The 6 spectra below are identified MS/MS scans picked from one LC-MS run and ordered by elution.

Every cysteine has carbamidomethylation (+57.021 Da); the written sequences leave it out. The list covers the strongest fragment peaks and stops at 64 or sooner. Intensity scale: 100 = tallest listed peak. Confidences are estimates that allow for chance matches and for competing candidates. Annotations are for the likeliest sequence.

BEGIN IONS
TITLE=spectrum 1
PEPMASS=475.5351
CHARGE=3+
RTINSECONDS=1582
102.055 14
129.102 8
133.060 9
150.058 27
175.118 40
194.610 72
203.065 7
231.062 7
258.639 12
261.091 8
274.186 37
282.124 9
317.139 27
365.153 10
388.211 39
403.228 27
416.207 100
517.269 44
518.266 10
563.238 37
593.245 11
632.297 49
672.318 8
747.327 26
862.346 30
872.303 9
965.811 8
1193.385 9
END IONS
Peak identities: 102.055 [Imm-E]; 175.118 [y1]; 203.065 [internal DD-CO]; 231.062 [internal DD]; 274.186 [y2]; 282.124 [b4 2+]; 317.139 [b2]; 388.211 [a3]; 403.228 [y3]; 416.207 [b3]; 517.269 [y4]; 563.238 [b4]; 632.297 [y5]; 747.327 [y6]; 862.346 [y7]
Candidate: RCVM[Oxidation]DDDNEVR
Reliability: secure, 99%
Runners-up: none
PTMs: oxidation on M4
Formula: C53H89N19O23S2
Share of listed intensity explained: 71%
From protein: Coatomer subunit gamma-1 (COPG1, Q9Y678)

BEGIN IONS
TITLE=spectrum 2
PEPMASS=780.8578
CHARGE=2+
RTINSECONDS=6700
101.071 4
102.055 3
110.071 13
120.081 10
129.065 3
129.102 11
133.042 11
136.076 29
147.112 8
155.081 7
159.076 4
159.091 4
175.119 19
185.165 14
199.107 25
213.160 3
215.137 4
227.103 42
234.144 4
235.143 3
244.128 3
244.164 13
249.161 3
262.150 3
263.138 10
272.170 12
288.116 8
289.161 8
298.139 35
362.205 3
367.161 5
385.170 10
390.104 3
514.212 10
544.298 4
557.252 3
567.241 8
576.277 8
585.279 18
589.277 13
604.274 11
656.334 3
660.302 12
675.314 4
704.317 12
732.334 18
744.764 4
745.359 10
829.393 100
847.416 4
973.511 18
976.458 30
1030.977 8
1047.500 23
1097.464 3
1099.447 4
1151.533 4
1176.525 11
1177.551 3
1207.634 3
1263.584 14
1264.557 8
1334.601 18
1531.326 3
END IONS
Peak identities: 101.071 [internal GA-CO]; 102.055 [Imm-E]; 120.081 [Imm-F]; 129.065 [internal GA]; 155.081 [internal PG]; 159.076 [internal AS]; 159.091 [Imm-W]; 175.119 [y1]; 199.107 [a2]; 227.103 [b2]; 288.116 [internal EAS]; 289.161 [y2]; 298.139 [b3]; 367.161 [b4-H2O]; 385.170 [b4]; 514.212 [b5]; 567.241 [b6-H2O]; 604.274 [y4]; 675.314 [y5]; 829.393 [y7]; 976.458 [y8]; 1047.500 [y9]; 1176.525 [y10]; 1263.584 [y11]; 1334.601 [y12]
Candidate: PEASEAFPGAWENR
Reliability: secure, 99%
Runners-up: none
PTMs: none
Formula: C69H97N19O23
Share of listed intensity explained: 57%
From protein: Apolipoprotein B receptor (APOBR, Q0VD83)

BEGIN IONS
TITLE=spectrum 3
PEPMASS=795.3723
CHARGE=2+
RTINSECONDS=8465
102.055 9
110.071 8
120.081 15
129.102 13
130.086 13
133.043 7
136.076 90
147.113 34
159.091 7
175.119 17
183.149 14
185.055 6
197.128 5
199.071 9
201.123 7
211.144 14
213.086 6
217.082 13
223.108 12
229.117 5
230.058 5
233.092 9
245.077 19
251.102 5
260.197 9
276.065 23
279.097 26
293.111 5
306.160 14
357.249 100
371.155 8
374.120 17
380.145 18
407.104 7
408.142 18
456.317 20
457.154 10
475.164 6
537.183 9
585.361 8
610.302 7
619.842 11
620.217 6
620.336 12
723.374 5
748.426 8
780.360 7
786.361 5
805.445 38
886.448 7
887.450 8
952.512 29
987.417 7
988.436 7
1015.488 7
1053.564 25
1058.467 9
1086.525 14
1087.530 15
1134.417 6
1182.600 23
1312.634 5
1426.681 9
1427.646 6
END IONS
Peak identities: 102.055 [Imm-E]; 120.081 [Imm-F]; 129.102 [y1-H2O]; 130.086 [y1-NH3]; 136.076 [Imm-Y]; 147.113 [y1]; 183.149 [internal PI-CO]; 197.128 [internal VP]; 201.123 [internal EV-CO]; 211.144 [internal PI]; 217.082 [internal N[Deamidated]E-CO]; 229.117 [internal EV]; 245.077 [internal N[Deamidated]E]; 251.102 [a2]; 260.197 [y2]; 279.097 [b2]; 293.111 [internal YE]; 357.249 [y3]; 374.120 [internal N[Deamidated]EE]; 380.145 [a3]; 408.142 [b3]; 456.317 [y4]; 475.164 [internal N[Deamidated]EET]; 537.183 [b4]; 585.361 [y5]; 620.217 [b5-H2O]; 748.426 [y6]; 786.361 [p-H2O 2+]; 805.445 [y7]; 952.512 [y8]; 1053.564 [y9]; 1134.417 [b9]; 1182.600 [y10]; 1426.681 [y12]
Candidate: YN[Deamidated]EETFGYEVPIK
Reliability: secure, 99%
Runners-up: none
PTMs: deamidation on N2
Formula: C74H104N14O25
Share of listed intensity explained: 70%
From protein: Malectin (MLEC, Q14165)

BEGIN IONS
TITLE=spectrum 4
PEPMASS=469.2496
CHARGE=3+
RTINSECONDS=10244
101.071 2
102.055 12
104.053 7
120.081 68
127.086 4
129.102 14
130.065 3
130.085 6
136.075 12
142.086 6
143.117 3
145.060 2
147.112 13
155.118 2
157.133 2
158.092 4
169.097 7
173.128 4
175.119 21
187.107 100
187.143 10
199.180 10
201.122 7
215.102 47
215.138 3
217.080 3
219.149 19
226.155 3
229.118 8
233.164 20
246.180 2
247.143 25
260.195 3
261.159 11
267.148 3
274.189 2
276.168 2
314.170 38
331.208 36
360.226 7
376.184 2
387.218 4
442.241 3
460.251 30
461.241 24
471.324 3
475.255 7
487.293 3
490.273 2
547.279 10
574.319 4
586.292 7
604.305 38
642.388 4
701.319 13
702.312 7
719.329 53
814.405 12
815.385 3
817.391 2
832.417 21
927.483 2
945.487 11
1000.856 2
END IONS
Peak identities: 102.055 [Imm-E]; 120.081 [Imm-F]; 145.060 [internal GS]; 158.092 [y1-NH3]; 175.119 [y1]; 187.107 [a2]; 201.122 [internal LD-CO]; 215.102 [b2]; 217.080 [internal SE]; 219.149 [internal VF-CO]; 229.118 [internal LD]; 233.164 [internal FL-CO]; 247.143 [internal VF]; 261.159 [internal FL]; 274.189 [y2]; 314.170 [b3]; 331.208 [y3]; 360.226 [internal VFL]; 442.241 [y4-H2O]; 460.251 [y4]; 461.241 [b4]; 547.279 [y5]; 574.319 [b5]; 586.292 [y6-H2O]; 604.305 [y6]; 701.319 [y7-H2O]; 702.312 [y7-NH3]; 719.329 [y7]; 814.405 [y8-H2O]; 815.385 [y8-NH3]; 832.417 [y8]; 927.483 [y9-H2O]; 945.487 [y9]
Candidate: DVVFLLDGSEGVR
Reliability: secure, 99%
Runners-up: none
PTMs: none
Formula: C62H100N16O21
Share of listed intensity explained: 82%
From protein: Collagen alpha-3(VI) chain (COL6A3, P12111)

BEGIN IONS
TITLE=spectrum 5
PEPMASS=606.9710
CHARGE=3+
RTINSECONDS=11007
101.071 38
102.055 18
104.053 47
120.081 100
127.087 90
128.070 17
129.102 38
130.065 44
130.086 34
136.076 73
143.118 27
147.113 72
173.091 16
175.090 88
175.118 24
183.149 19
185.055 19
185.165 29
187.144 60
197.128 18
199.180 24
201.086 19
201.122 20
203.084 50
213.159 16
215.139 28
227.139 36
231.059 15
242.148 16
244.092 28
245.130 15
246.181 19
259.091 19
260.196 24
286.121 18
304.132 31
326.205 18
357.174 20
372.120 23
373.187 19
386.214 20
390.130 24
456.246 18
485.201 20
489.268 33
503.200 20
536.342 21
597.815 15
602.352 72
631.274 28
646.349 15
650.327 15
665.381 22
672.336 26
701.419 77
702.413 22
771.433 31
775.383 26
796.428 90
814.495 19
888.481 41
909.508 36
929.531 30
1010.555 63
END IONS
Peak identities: 101.071 [Imm-Q]; 102.055 [a1]; 104.053 [Imm-M]; 129.102 [y1-H2O]; 130.086 [y1-NH3]; 147.113 [y1]; 246.181 [y2]; 259.091 [b2]; 357.174 [internal QDI]; 372.120 [b3-H2O]; 373.187 [internal MLQ]; 390.130 [b3]; 456.246 [internal QDIV]; 485.201 [b4-H2O]; 489.268 [y4]; 602.352 [y5]; 631.274 [b5]; 650.327 [y11-NH3 2+]; 701.419 [y6]; 814.495 [y7]; 929.531 [y8]
Candidate: EEMLQMQDIVLNEVK
Reliability: secure, 99%
Runners-up: none
PTMs: none
Formula: C77H131N19O27S2
Share of listed intensity explained: 32%
From protein: DNA polymerase beta (POLB, P06746)

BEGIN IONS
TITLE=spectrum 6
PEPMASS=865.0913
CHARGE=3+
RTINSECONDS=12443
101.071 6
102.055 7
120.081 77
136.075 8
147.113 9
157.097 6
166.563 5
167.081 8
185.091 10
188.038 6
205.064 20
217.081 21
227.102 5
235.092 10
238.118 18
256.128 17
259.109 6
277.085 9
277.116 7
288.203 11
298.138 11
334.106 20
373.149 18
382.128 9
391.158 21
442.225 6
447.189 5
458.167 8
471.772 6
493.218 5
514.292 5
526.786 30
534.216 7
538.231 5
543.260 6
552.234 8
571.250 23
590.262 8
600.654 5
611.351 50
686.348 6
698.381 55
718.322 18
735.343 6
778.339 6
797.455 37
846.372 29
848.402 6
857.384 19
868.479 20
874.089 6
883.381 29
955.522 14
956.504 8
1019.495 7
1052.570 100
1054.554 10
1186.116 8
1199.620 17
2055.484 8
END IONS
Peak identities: 102.055 [a1]; 120.081 [Imm-F]; 157.097 [internal PS-CO]; 167.081 [internal PS-H2O]; 185.091 [internal PS]; 227.102 [internal PE]; 238.118 [internal PSA-H2O]; 256.128 [internal PSA]; 259.109 [b2-H2O]; 277.116 [b2]; 288.203 [y2]; 298.138 [internal PEA]; 373.149 [b3-H2O]; 391.158 [b3]; 442.225 [internal PSAVS]; 514.292 [y4]; 526.786 [y10 2+]; 538.231 [b4]; 611.351 [y5]; 698.381 [y6]; 797.455 [y7]; 868.479 [y8]; 955.522 [y9]; 1019.495 [y21-H2O 2+]; 1052.570 [y10]; 1199.620 [y11]
Candidate: EFNFPEAGSSSGALFPSAVSPPELR
Reliability: secure, 99%
Runners-up: none
PTMs: none
Formula: C117H173N29O38
Share of listed intensity explained: 61%
From protein: Transient receptor potential cation channel subfamily M member 7 (TRPM7, Q96QT4)

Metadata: Biological source: Homo sapiens. Conditions of this sample: material: colorectal tissue, microdissected cells (FFPE); clinical group: adenoma. enzyme=trypsin. MS2 fragmentation method: HCD.